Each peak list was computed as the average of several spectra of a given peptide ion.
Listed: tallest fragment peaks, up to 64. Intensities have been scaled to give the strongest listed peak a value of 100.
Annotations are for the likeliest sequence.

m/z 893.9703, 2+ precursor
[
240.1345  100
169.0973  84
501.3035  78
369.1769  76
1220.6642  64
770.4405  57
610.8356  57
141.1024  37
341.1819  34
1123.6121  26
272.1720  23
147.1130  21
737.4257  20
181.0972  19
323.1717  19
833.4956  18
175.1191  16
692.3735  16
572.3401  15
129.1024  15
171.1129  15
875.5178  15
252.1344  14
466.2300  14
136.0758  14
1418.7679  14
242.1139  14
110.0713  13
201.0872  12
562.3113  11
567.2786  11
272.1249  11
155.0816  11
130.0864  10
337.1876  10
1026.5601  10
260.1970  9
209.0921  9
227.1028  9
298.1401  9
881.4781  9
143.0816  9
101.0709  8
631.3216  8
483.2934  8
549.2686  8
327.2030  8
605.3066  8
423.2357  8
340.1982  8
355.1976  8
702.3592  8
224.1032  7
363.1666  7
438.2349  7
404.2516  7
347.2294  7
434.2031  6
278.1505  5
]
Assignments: 101.0709 = immonium Q; 129.1024 = y1-H2O; 130.0864 = y1-NH3; 141.1024 = a2; 143.0816 = internal-AA; 147.1130 = y1; 155.0816 = internal-PG; 169.0973 = b2; 201.0872 = internal-AE; 209.0921 = internal-EP-H2O; 224.1032 = internal-PGS-H2O; 227.1028 = internal-EP; 240.1345 = b3; 242.1139 = internal-PGS; 252.1344 = internal-PPG; 260.1970 = y2; 272.1249 = internal-AAE; 298.1401 = internal-AEP; 323.1717 = internal-PPGA; 341.1819 = a4; 347.2294 = y3; 355.1976 = internal-PGSL; 369.1769 = b4; 404.2516 = y4; 438.2349 = a5; 466.2300 = b5; 483.2934 = y5-H2O; 501.3035 = y5; 549.2686 = b6-H2O; 562.3113 = y12^2; 567.2786 = b6; 572.3401 = y6; 610.8356 = y13^2; 770.4405 = y8; 881.4781 = y9-NH3; 1026.5601 = y11; 1123.6121 = y12; 1220.6642 = y13; 1418.7679 = y15
First choice: PAAEPTPPGAQPTAPGSLK, 0.99
PTMs: none
Elemental formula: C79H127N21O26
Source protein: Catalase HPII (katE, P21179)
Residues: 38-56
Organism: Escherichia coli
Stretches of unproven order: P1-A2, G9-Q11, P12-T13

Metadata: The sample material stems from Escherichia coli. Fragmentation technique: HCD.